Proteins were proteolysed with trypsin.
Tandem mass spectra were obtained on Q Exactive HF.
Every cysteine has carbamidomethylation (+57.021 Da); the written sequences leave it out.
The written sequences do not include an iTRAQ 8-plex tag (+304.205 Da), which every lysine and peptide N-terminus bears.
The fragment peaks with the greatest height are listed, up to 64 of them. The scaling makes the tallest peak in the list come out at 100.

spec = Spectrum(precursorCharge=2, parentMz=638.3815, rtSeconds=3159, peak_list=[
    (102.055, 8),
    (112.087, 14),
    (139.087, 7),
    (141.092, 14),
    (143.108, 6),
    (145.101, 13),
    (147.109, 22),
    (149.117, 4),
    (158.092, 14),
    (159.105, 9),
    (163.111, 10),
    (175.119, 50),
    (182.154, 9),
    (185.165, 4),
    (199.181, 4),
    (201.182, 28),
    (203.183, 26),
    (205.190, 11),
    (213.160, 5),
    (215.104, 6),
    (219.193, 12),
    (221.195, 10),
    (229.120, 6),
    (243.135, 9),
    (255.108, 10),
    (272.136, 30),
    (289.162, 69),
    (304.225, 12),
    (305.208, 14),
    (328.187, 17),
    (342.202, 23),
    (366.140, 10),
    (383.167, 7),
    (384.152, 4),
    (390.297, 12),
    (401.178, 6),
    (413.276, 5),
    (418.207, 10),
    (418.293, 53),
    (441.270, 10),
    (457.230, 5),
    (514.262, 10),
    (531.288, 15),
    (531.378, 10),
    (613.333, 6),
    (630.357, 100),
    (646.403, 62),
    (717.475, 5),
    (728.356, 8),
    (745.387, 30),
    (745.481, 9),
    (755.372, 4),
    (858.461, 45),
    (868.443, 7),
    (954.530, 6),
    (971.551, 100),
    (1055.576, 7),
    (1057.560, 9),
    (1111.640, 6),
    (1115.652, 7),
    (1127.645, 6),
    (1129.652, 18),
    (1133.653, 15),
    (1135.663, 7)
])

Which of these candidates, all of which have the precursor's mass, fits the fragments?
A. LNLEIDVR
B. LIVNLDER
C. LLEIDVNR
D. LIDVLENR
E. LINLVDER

Candidate D: LIDVLENR.

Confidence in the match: almost certain
Interpreted peaks: imm E 102.06; imm R-17 112.09; y1-17 158.09; y1 175.12; internal VL-28 185.17; internal VL 213.16; internal DV 215.10; internal ID 229.12; internal LE 243.14; y2-17 272.14; y2 289.16; internal IDV 328.19; internal VLE 342.20; a1 390.30; y3-17 401.18; y3 418.21; b1 418.29; internal IDVL 441.27; internal DVLE 457.23; y4-17 514.26; y4 531.29; b2 531.38; y5-17 613.33; y5 630.36; b3 646.40; y6-17 728.36; y6 745.39; b4 745.48; y7 858.46